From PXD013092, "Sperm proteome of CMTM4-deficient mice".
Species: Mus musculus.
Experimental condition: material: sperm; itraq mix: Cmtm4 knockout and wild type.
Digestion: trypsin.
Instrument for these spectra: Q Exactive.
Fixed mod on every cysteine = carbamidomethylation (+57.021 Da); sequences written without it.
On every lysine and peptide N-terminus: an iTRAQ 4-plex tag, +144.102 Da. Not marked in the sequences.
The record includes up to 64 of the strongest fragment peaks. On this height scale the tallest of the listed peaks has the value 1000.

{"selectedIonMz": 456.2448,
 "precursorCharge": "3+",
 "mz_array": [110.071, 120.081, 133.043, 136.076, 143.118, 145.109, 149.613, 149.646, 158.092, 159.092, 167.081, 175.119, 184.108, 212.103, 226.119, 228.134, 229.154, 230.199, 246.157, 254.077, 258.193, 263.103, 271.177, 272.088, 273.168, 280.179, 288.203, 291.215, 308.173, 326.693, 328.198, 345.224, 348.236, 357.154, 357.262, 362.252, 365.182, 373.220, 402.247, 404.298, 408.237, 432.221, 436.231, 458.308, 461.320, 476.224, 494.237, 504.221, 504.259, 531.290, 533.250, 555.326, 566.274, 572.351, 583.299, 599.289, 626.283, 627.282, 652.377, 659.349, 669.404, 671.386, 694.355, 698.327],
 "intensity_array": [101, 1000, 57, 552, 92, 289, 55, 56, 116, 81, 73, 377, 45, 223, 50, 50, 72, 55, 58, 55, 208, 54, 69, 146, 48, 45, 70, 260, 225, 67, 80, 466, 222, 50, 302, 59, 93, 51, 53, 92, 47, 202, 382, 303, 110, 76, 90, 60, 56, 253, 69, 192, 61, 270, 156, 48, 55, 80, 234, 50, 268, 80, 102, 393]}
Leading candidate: YQFDPNLGIR 0.99
Formula: C60[13C]3H95N16[15N]O17
Calculated monoisotopic mass: 1365.7163 Da
Precursor mass error: -2.7 ppm
Matched intensity: 62%
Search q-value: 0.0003
Measured neutral mass: 1365.713 Da
Order not shown by the fragments: none
Identified fragments:
immonium F: 120.081
immonium Y: 136.076
cleaved tag: 145.109
y(1)-NH3: 158.092
y(1): 175.119
internal PN-CO: 184.108
internal PN: 212.103
internal NL: 228.134
internal FD: 263.103
y(2)-NH3: 271.177
a(1): 280.179
y(2): 288.203
b(1): 308.173
y(6)-NH3++: 326.693
y(3)-NH3: 328.198
y(3): 345.224
a(2): 408.237
b(2): 436.231
y(4): 458.308
y(5)-NH3: 555.326
b(3)-NH3: 566.274
y(5): 572.351
b(3): 583.299
y(6)-NH3: 652.377
y(6): 669.404
b(4): 698.327